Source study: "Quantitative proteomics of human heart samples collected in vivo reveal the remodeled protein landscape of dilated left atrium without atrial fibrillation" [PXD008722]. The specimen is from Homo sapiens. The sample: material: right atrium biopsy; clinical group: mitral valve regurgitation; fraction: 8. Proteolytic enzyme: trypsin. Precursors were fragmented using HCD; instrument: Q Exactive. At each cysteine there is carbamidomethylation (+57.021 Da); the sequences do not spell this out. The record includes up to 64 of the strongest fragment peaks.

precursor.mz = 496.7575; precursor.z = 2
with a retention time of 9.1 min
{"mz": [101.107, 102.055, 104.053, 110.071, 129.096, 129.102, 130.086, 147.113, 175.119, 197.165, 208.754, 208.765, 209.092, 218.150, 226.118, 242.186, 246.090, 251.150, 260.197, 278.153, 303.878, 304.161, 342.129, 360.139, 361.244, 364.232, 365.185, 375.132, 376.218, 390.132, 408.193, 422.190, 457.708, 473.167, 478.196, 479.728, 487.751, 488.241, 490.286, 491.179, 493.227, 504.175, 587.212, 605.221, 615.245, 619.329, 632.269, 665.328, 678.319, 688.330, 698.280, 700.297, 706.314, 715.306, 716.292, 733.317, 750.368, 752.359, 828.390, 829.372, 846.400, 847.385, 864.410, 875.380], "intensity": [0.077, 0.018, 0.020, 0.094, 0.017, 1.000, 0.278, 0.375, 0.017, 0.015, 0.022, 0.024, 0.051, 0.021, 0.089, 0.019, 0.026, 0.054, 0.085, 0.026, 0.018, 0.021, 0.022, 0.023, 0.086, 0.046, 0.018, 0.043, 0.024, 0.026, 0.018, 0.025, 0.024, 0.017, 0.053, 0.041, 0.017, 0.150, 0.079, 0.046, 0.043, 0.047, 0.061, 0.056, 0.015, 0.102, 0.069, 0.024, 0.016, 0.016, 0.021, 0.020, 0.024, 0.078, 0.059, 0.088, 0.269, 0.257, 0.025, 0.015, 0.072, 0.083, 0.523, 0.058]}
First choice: KNMEQ[Deamidated]TIK
Match probability: 99%
PTMs: deamidation on Q5
Calculated monoisotopic mass: 991.5008 Da
Error: -0.4 ppm
Bond coverage: 7 of 7
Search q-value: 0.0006
Order not shown by the fragments: none
Identified fragments: 129.102 = y1-H2O, 864.410 = y7, 147.113 = y1, 130.086 = y1-NH3, 750.368 = y6, 488.241 = parent-NH3²⁺, 619.329 = y5, 226.118 = b2-NH3, 733.317 = b6, 361.244 = y3, 260.197 = y2, 847.385 = y7-NH3, 490.286 = y4, 715.306 = b6-H2O, 101.107 = a1, 846.400 = b7, 632.269 = b5, 716.292 = b6-NH3, 504.175 = internal-NMEQ[Deamidated], 491.179 = internal-MEQ[Deamidated]T, 375.132 = internal-NME, 246.090 = internal-NM, 390.132 = internal-MEQ[Deamidated], 828.390 = b7-H2O, 360.139 = internal-EQ[Deamidated]T, 342.129 = internal-EQ[Deamidated]T-H2O, 104.053 = imm(M), 242.186 = y2-H2O, 102.055 = imm(E), 487.751 = parent-H2O²⁺, 615.245 = b5-NH3, 829.372 = b7-NH3